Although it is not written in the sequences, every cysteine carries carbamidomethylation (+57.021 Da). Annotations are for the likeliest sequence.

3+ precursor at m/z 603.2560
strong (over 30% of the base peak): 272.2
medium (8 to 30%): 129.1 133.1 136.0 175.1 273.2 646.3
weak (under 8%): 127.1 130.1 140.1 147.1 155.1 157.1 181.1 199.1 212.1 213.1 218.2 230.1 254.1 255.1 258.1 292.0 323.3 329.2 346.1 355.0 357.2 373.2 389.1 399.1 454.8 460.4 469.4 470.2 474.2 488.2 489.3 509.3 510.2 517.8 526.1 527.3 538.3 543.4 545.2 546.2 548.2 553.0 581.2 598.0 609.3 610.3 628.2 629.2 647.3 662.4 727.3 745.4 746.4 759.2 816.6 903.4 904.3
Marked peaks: 157.1 (y1-H2O) | 175.1 (y1) | 230.1 (a2) | 254.1 (y2-H2O) | 258.1 (b2) | 272.2 (y2) | 373.2 (b3) | 474.2 (y4) | 545.2 (b5) | 628.2 (b6-H2O) | 646.3 (b6) | 647.3 (b6 M+1) | 727.3 (b7-H2O) | 745.4 (b7) | 746.4 (b7 M+1) | 759.2 (y7) | 903.4 (y9)
First choice: KEDGDTVCSGPGMSDPR
Match confidence: firm, 99%
PTMs: only the fixed ones; Monoisotopic mass: 1806.7513 Da; Matched intensity: 47%; Bonds covered: 10 of 16; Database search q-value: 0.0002; Measured neutral mass: 1806.746 Da; Order not fixed by the main ion series: K1-E2, G4-D5, S9-G10, P11-M13, S14-D15

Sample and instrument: Biological source: Rattus norvegicus. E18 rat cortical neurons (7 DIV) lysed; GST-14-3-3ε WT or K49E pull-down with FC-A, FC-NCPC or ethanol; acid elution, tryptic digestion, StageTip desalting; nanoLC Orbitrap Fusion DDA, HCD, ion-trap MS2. Sample details: material: cortical neuron lysate; time: 7 days in vitro; extract: GST-14-3-3 epsilon pull-down. The protease here was trypsin. What were the spectra measured on? Orbitrap Fusion. Fragments were measured at unit resolution, so match them within 0.5 m/z.